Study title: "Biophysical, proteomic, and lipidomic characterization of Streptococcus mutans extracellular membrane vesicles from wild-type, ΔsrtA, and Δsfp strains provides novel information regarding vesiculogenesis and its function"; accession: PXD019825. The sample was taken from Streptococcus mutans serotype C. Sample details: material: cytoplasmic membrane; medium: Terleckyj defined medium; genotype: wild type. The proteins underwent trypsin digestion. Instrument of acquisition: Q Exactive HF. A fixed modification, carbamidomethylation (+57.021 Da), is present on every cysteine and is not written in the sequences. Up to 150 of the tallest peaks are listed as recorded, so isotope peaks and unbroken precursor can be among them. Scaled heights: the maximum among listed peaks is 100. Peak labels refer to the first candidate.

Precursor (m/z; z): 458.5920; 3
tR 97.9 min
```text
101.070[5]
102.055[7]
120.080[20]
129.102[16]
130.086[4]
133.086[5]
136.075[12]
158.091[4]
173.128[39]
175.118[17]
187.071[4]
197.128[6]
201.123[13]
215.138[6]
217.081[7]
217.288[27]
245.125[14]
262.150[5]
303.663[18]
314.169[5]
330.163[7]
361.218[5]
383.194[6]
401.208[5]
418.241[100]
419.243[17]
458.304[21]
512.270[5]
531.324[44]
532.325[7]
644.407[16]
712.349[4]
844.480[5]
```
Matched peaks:
175.118,y1+ +R
262.150,y2+ +S
361.218,y3+ +V
418.241,y4+ +G
531.324,y5+ +L
644.407,y6+ +I
844.480,y8+ +AE
201.123,b2+ +TV
158.091,y1-NH3+
245.125,y2-NH3+
512.270,b5-H2O+
712.349,b7-H2O+
173.128,a2+
217.081,int(SE)
314.169,int(ELA)
330.163,int(SEL)
102.055,immonium E
419.243,y4+ isotope
532.325,y5+ isotope
Plausible peptides:
- TVSELAEILGVSR: 99%
Molecular formula: C59H104N16O21
Share of listed intensity explained: 68%
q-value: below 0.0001
Species: Streptococcus mutans
Order not shown by the fragments: T1-V2, S3-L5, A6-E7